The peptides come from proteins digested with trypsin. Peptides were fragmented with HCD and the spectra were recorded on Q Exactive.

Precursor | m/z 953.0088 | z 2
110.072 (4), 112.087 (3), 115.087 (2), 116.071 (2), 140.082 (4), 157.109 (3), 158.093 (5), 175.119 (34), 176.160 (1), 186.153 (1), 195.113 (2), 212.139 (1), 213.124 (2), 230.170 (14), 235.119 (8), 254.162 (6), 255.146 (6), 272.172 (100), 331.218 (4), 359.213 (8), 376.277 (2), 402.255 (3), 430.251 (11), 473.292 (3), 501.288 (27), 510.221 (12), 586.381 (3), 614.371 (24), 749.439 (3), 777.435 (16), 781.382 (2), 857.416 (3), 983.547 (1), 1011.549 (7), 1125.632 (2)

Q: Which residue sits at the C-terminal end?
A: Arginine (R).

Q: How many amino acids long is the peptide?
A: 15 residues long.

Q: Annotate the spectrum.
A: immonium H 110.072, immonium R-NH3 112.087, y1-H2O 157.109, y1-NH3 158.093, y1 175.119, int. PP 195.113, cleaved tag 230.170, int. PH 235.119, y2-H2O 254.162, y2-NH3 255.146, y2 272.172, a1 331.218, b1 359.213, a2 402.255, b2 430.251, a3 473.292, b3 501.288, int. PPEAD 510.221, a4 586.381, b4 614.371, a5 749.439, b5 777.435, y7 781.382, a7 983.547, b7 1011.549

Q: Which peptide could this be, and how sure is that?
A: [TMT6plex]-EAALYPHLPPEADPR
Estimated confidence: 99%

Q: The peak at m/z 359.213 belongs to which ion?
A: At m/z 359.213 the ion is b1, which denotes the first residue (E), charge 1+.

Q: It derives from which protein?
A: Sequestosome-1 (Sqstm1, Q64337), residues 381 to 395.